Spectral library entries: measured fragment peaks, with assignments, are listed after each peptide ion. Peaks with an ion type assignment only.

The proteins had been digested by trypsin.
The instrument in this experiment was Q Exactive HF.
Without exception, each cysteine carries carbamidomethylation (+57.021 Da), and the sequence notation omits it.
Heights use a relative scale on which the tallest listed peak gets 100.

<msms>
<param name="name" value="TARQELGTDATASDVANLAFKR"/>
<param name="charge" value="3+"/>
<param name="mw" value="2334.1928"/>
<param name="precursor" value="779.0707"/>
<mz>175.12 477.73 486.74 521.32 564.28 572.79 586.29 699.38 748.44 756.40 819.48 918.55 972.48 1033.59 1120.62</mz>
<intensity>31 18 17 20 27 20 26 64 24 20 100 23 29 23 80</intensity>
<ann>"y1" "b9-H2O++" "b9++" "y4" "b11-NH3++" "b11++" "b5" "b6" "y6" "b7" "y7" "y8" "b9" "y9" "y10"</ann>
</msms>
Confidence: confident, 99%

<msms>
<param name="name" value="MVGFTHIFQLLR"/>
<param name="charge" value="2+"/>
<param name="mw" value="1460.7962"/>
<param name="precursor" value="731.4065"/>
<mz>175.12 203.12 231.12 239.11 288.14 389.22 616.35 676.41 789.50 926.56 1027.60 1231.69</mz>
<intensity>20 89 16 16 35 12 13 100 70 74 43 54</intensity>
<ann>"y1" "a2" "b2" "internal-TH" "b3" "internal-IFQ" "y10++" "y5" "y6" "y7" "y8" "y10"</ann>
</msms>
Confidence: confident, 99%

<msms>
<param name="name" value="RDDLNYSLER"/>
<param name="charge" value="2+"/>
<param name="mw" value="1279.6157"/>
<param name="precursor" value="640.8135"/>
<mz>175.12 272.13 370.13 387.16 614.29 632.30 777.35 864.39 894.47 1009.49 1106.51</mz>
<intensity>100 13 15 66 20 92 22 20 41 18 18</intensity>
<ann>"y1" "b2" "b3-NH3" "b3" "b5" "prec-NH3++" "b6" "b7" "y7" "y8" "b9"</ann>
</msms>
Confidence: confident, 99%